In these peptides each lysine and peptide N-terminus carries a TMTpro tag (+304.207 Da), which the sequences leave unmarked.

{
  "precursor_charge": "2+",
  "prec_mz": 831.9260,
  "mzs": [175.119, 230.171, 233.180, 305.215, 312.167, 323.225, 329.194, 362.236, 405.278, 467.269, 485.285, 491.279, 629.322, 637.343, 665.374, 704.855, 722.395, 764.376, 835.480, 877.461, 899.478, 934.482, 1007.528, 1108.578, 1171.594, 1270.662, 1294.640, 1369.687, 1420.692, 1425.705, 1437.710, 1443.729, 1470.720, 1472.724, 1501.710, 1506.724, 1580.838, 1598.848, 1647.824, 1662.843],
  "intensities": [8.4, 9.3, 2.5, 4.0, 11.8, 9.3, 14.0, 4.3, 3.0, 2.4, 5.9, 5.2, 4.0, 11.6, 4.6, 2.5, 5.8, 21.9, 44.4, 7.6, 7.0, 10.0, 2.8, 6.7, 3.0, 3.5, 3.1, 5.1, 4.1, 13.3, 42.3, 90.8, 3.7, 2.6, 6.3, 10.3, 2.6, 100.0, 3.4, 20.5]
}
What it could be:
  GETGDLGPM(+15.99)GVPGR (99%)
Chemical formula: C63[13C]7H116N18[15N]2O24S
Precursor mass error: +0.4 ppm
Protein: Collagen alpha-3(VI) chain (COL6A3, P12111)
Residues: 2171-2184
Observed mass: 1661.837 Da
Order not shown by the fragments: T3-D5, P8-M9, G10-V11, P12-G13
Peak assignments:
m/z 175.119: y1
m/z 305.215: tag ion
m/z 312.167: y3-NH3
m/z 329.194: y3
m/z 362.236: b1
m/z 485.285: y5
m/z 491.279: b2
m/z 665.374: y7-CH4SO
m/z 722.395: y8-CH4SO
m/z 764.376: b5
m/z 835.480: y9-CH4SO
m/z 877.461: b6
m/z 899.478: y9
m/z 934.482: b7
m/z 1007.528: y11-CH4SO
m/z 1108.578: y12-CH4SO
m/z 1171.594: b10-CH4SO
m/z 1270.662: b11-CH4SO
m/z 1470.720: b13-H2O
m/z 1662.843: precursor

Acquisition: Origin (species): Homo sapiens. Proteins were subjected to digestion with trypsin. Note that the instrument was Q Exactive HF-X. Processing: isotope clusters collapsed and converted to charge 1; other peaks left as measured.